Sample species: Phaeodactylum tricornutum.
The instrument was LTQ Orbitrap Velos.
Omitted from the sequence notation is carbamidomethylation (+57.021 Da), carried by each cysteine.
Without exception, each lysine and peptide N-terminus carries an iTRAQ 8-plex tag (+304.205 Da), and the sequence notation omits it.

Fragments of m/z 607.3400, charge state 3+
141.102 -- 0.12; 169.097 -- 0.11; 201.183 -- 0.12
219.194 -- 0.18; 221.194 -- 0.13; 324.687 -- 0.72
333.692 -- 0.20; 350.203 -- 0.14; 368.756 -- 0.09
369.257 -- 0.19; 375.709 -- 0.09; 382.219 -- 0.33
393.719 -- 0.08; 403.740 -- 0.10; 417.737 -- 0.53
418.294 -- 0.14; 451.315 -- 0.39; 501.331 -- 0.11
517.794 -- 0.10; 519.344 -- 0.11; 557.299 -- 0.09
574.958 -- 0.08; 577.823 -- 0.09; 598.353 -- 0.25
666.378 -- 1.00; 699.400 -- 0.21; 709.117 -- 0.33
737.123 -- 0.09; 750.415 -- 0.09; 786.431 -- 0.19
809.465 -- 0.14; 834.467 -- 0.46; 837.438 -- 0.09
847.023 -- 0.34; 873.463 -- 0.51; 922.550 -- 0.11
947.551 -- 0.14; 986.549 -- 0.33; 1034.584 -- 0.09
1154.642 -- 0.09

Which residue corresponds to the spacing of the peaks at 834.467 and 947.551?
The peaks are 113.084 apart, matching leucine or isoleucine (L/I) with residue mass 113.084.

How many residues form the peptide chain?
11 amino acid residues.

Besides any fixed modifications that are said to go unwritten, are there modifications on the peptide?
Yes. Present: oxidation on M3 and oxidation on M10.

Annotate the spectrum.
141.102 → internal-PA-CO
169.097 → internal-PA
350.203 → y(3) 2+
393.719 → y(4) 2+
418.294 → b(1)
451.315 → y(1)
501.331 → b(2)-H2O
519.344 → b(2)
557.299 → internal-PALSST
577.823 → y(8) 2+
598.353 → y(2)
666.378 → b(3)
699.400 → y(3)
786.431 → y(4)
809.465 → y(5)-CH4SO
834.467 → b(5)
873.463 → y(5)
922.550 → y(6)-CH4SO
947.551 → b(6)
986.549 → y(6)
1034.584 → b(7)
1154.642 → y(8)

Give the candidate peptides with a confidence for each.
ITM[+15.9949]PALSSTM[+15.9949]K
Confidence: almost certain, 99%

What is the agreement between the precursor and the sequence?
The calculated m/z is 607.3421, so the error is -3.5 ppm.

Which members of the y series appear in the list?
y1, y2, y3, y4, y5, y6 and y8.

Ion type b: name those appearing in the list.
b1, b2, b3, b5, b6 and b7.

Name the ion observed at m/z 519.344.
The peak at m/z 519.344 is the ion b(2), which here means the first 2 residues (IT), charge 1+.